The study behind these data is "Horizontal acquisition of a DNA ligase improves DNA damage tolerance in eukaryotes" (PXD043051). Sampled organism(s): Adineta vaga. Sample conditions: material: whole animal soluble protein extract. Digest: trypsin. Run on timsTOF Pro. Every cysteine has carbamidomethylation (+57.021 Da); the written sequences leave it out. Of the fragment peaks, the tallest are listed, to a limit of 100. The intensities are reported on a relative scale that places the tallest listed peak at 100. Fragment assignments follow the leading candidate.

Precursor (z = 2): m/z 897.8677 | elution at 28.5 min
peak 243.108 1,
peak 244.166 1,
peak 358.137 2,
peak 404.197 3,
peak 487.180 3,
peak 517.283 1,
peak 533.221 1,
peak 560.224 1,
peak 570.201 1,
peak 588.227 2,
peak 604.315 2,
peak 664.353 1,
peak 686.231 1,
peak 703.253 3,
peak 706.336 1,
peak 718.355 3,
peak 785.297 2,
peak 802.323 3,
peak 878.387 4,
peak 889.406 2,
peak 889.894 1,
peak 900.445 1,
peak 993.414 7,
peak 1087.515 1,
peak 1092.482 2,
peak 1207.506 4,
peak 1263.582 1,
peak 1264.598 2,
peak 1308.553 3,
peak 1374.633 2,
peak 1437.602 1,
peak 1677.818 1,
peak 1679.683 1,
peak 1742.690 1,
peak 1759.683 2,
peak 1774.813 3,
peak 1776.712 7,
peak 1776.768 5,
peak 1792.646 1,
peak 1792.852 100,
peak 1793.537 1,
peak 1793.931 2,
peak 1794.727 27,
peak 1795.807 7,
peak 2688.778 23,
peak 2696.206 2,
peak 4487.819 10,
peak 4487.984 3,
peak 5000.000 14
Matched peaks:
244.166  y2 +PK
404.197  y3 +C
517.283  y4 +I
604.315  y5 +S
718.355  y7 +GG
878.387  y8 +C
993.414  y9 +D
1092.482  y10 +V
1207.506  y11 +D
1308.553  y12 +T
1437.602  y13 +E
243.108  b2 +NQ
358.137  b3 +D
487.180  b4 +E
588.227  b5 +T
703.253  b6 +D
802.323  b7 +V
686.231  b6-NH3
785.297  b7-NH3
1794.727  parent
Match: NQDETDVDCGGSICPK, probability 0.99
Modified residues: only the fixed ones; Formula: C69H111N21O31S2; Calculated mass: 1793.7196 Da; Intensity explained: 28%; Bond coverage: 12 of 15; Neutral mass: 1793.721 Da